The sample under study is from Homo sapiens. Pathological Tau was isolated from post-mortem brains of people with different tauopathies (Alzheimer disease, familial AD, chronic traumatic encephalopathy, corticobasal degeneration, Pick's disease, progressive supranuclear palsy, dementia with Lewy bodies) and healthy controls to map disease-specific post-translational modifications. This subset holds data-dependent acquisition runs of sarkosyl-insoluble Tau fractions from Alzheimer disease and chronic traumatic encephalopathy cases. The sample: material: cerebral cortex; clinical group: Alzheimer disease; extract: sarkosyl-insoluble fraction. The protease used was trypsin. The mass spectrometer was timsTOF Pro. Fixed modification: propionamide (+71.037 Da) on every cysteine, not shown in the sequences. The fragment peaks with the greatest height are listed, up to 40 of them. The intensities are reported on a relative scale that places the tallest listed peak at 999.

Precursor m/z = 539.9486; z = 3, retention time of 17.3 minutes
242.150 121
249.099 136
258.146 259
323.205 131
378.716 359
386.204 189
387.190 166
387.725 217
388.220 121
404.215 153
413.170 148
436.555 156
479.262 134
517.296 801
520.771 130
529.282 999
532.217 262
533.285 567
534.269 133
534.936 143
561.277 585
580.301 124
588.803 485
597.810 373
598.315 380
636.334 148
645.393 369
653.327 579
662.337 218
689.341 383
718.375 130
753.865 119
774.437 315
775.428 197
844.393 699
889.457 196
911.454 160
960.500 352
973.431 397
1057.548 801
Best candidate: [Glu->pyro-Glu]-EAIQHPADEKLQEK (prob. 70%); other (prob. 30%)
Observed mass: 1616.824 Da
Peak assignments:
  242.150 internal IQ
  258.146 y(2)-H2O
  323.205 y(5)(2+)
  378.716 y(6)-H2O(2+)
  386.204 y(3)-H2O
  387.190 y(3)-NH3
  387.725 y(6)(2+)
  404.215 y(3)
  413.170 internal PADE
  517.296 y(4)
  520.771 y(9)-NH3(2+)
  529.282 y(9)(2+)
  533.285 a(5)
  534.269 p-NH3(3+)
  561.277 b(5)
  588.803 y(10)-H2O(2+)
  597.810 y(10)(2+)
  598.315 y(10)(2+) 13C
  645.393 y(5)
  653.327 y(11)-NH3(2+)
  718.375 y(12)(2+)
  774.437 y(6)
  844.393 b(8)
  889.457 y(7)
  960.500 y(8)
  973.431 b(9)
  1057.548 y(9)